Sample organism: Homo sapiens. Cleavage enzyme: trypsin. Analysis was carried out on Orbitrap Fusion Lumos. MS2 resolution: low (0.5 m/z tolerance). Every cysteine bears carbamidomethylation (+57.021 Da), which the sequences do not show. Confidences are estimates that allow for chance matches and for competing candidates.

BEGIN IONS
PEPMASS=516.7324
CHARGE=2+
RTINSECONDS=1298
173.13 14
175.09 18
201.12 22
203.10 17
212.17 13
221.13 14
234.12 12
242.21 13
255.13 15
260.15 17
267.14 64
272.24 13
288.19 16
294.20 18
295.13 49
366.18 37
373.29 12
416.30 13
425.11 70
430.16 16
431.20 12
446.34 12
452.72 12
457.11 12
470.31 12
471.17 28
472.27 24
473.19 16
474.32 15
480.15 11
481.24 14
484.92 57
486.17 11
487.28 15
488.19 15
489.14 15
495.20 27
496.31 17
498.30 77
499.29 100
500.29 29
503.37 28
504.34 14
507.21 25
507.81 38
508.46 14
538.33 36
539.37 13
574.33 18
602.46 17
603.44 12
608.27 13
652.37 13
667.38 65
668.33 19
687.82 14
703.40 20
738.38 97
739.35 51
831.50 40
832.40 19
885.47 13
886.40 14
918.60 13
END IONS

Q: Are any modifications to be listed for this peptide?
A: Yes, it bears oxidation on M1 and oxidation on M7.

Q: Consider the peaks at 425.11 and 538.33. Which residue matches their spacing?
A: The spacing comes out at 113.22. That corresponds to leucine or isoleucine (L/I), residue mass 113.08.

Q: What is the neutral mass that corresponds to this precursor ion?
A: Using (m/z − 1.00728) × 2, the mass is 1031.450 Da.

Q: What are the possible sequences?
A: {"M(+15.99)FAEIMM(+15.99)K": 0.90, "M(+15.99)FAEIM(+15.99)MK": 0.05}

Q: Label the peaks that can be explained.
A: 267.14 a2 | 294.20 y2 | 295.13 b2 | 366.18 b3 | 425.11 y3 | 495.20 b4 | 507.81 precursor-H2O^2 | 538.33 y4 | 539.37 y4+i | 608.27 b5 | 667.38 y5 | 668.33 y5+i | 738.38 y6 | 885.47 y7 | 886.40 b7

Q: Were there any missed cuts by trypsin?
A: No, none.

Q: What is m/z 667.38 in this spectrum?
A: The peak at m/z 667.38 is y5: the last 5 residues (EIMMK), charge 1+.